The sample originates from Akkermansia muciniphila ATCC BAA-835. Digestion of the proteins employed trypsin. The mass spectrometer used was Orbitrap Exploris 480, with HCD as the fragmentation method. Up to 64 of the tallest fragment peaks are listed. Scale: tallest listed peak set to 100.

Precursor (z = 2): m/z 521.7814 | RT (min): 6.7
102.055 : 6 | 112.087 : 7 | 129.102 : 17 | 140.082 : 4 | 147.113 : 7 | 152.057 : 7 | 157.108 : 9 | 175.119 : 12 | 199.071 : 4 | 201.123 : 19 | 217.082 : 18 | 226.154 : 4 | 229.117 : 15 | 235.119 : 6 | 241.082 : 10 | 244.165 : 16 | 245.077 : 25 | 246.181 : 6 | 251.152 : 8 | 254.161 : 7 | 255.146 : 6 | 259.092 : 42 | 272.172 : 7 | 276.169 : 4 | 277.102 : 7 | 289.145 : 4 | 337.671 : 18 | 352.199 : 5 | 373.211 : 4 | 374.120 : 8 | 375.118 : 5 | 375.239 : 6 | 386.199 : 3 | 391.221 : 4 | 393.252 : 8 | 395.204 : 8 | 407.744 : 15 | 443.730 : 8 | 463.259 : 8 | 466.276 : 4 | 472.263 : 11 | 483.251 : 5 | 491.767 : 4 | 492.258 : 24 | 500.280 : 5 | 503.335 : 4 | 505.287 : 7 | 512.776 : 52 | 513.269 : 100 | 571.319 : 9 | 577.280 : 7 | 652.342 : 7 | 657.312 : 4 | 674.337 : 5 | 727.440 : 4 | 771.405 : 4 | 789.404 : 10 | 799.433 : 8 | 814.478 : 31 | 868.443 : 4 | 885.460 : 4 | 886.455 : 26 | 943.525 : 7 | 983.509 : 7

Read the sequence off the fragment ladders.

Precursor record: m/z 521.7814 | charge 2+ | neutral mass 1041.548 Da.

y series (read from the C-terminus; start 19.018, water plus a proton):
y1 175.119: +156.101 = R
y2 272.172: +97.053 = P
y4 466.276: +194.104 = tentatively P + P
y? 652.342: +186.066 = a gap, perhaps W, or A + D, or E + G
y? 789.404: +137.062 = H
y? 886.455: +97.051 = P
Gap between the last y ion and the whole peptide (MH+): 156.10 = R

b-ion ladder, read starting at the N-terminus, from a single proton (1.007):
b2 254.161: +253.154 = a gap, perhaps P + R
b3 391.221: +137.060 = H
b5 577.280: +186.059 = a gap, perhaps A + D, or E + G
b6 674.337: +97.057 = P
b8 868.443: +194.106 = tentatively P + P
Delta mass, final b ion to full peptide (MH+ minus water): 156.10 = R

Given the precursor mass, the b ion at 674.337 and the y ion at 272.172 break bonds that are 97.05 apart: P

Combined: RPH[186.059]PPPR. These steps give only the mass of each gap.

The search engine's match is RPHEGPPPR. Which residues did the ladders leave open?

- EG: calculated 186.064, observed 186.059
Calculated mass 1041.547 Da; observed 1041.548 Da.

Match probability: 99%
Interpreted peaks: imm(E) = 102.055, imm(R-NH3) = 112.087, y1-H2O+ = 157.108, y1+ = 175.119, internal-PH = 235.119, b2+ = 254.161, y2-NH3+ = 255.146, y2+ = 272.172, b5++ = 289.145, b6++ = 337.671, y3-NH3+ = 352.199, b3-H2O+ = 373.211, b7++ = 386.199, b3+ = 391.221, y7++ = 395.204, y8++ = 443.730, y4+ = 466.276, precursor-H2O++ = 512.776, precursor-NH3++ = 513.269, b5+ = 577.280, y6+ = 652.342, b6-NH3+ = 657.312, b6+ = 674.337, y7+ = 789.404, b8+ = 868.443, y8+ = 886.455